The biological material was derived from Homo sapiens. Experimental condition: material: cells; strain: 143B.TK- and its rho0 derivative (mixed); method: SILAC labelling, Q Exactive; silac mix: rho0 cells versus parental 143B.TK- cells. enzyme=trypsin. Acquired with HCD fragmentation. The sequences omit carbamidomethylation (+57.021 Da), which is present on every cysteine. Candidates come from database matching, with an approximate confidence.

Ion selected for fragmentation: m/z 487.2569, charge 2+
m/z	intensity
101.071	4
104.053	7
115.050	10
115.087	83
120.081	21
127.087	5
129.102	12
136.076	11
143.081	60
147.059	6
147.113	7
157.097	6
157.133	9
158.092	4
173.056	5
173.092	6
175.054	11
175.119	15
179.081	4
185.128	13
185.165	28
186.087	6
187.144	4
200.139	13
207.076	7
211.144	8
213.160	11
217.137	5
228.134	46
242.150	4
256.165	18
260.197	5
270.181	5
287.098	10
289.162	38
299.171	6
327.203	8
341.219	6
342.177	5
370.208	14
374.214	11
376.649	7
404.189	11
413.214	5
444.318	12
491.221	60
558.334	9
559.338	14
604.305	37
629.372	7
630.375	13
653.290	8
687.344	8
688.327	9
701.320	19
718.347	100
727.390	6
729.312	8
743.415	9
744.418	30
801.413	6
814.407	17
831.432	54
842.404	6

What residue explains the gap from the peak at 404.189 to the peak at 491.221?
For a gap of 87.032, the match is serine (S), with residue mass 87.032.

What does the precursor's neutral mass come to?
In daltons, 972.499, from (m/z − 1.00728) × 2.

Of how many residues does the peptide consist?
The peptide is 8 residues long.

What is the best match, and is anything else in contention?
[Carbamyl]-VINLSDNR
Estimated probability: 98%
Alternative assignments: -

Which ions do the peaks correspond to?
115.087,a_1
143.081,b_1
158.092,y_1-NH3
175.119,y_1
200.139,internal IN-CO
228.134,internal IN
256.165,b_2
289.162,y_2
341.219,internal INL
370.208,b_3
404.189,y_3
491.221,y_4
604.305,y_5
701.320,y_6-NH3
718.347,y_6
814.407,y_7-NH3
831.432,y_7

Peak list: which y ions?
y1, y2, y3, y4, y5, y6 and y7.

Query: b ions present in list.
b1, b2 and b3.

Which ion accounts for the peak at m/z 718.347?
The peak at m/z 718.347 comes from y_6, that is, the last 6 residues (NLSDNR), charge 1+.